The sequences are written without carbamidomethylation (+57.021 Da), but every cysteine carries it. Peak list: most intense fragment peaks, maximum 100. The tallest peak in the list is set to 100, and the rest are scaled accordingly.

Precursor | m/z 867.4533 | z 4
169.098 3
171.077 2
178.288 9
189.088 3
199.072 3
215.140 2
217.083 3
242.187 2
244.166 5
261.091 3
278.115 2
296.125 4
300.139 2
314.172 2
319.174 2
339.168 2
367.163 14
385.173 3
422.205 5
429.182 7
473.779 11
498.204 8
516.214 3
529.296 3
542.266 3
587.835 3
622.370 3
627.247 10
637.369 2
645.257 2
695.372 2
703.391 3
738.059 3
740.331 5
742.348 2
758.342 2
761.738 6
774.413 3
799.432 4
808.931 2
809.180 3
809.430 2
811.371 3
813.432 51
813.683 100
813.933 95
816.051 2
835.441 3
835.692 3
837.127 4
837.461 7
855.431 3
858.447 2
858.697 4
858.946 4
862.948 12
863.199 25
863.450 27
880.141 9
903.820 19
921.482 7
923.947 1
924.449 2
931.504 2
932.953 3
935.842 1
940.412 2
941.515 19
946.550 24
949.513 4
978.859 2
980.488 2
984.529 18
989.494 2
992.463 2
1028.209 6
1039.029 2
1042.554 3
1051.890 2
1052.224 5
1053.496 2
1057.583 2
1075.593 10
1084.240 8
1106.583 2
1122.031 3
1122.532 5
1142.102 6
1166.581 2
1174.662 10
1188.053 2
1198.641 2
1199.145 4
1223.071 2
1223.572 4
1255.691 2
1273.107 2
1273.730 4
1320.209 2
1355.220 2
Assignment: ESPAMEIAELIAQWHSGETLVVEPNIHQLPK
Conf.: 0.99
Other contenders: none close
Mods: none; Precursor error: +6.9 ppm; Intensity explained: 86%; Cleavages seen: 20 of 30; From protein: UDP-N-acetyl-D-mannosamine dehydrogenase (wecC, P67066); Protein's organism: Escherichia coli; Stretches of unproven order: E1-S2, H15-S16, G17-L20, P24-I26, H27-L29, P30-K31
Identified fragments:
169.098	int. PA
189.088	a2
199.072	b2-H2O
215.140	int. TL
217.083	b2
244.166	y2
261.091	int. ME
296.125	b3-H2O
300.139	int. PAM
314.172	int. EIA
367.163	b4-H2O
385.173	b4
429.182	int. PAME
473.779	y8²⁺
498.204	b5-H2O
516.214	b5
529.296	y9-H2O²⁺
542.266	int. PAMEI
587.835	y10²⁺
622.370	y5
627.247	b6-H2O
637.369	y11²⁺
645.257	b6
695.372	y18³⁺
703.391	int. PNIHQL
738.059	y19³⁺
740.331	b7-H2O
758.342	b7
761.738	y20³⁺
799.432	y21³⁺
811.371	b8-H2O
813.432	y29⁴⁺
813.683	y29⁴⁺ 13C
813.933	y29⁴⁺ 13C2
837.127	y22³⁺
837.461	y15²⁺
862.948	precursor-H2O⁴⁺
863.199	precursor-NH3⁴⁺
863.450	precursor-NH3⁴⁺ 13C
880.141	y23³⁺
903.820	y24³⁺
940.412	b9-H2O
941.515	y25³⁺
946.550	y8
949.513	y17²⁺
984.529	y26³⁺
1028.209	y27³⁺
1042.554	y18²⁺
1051.890	y28³⁺
1052.224	y28³⁺ 13C
1053.496	b10-H2O
1057.583	y9-H2O
1075.593	y9
1084.240	y29³⁺
1106.583	y19²⁺
1142.102	y20²⁺
1166.581	b11-H2O
1174.662	y10
1198.641	y21²⁺
1199.145	y21²⁺ 13C
1273.730	y11
1355.220	y24²⁺

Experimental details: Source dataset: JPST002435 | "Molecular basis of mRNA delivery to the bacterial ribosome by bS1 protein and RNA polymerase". The biological source of the sample is Escherichia coli. Sample conditions: fraction: peptide SEC fraction 5. Digestion of the proteins employed trypsin. Spectra from Orbitrap Fusion Lumos, fragmentation method HCD.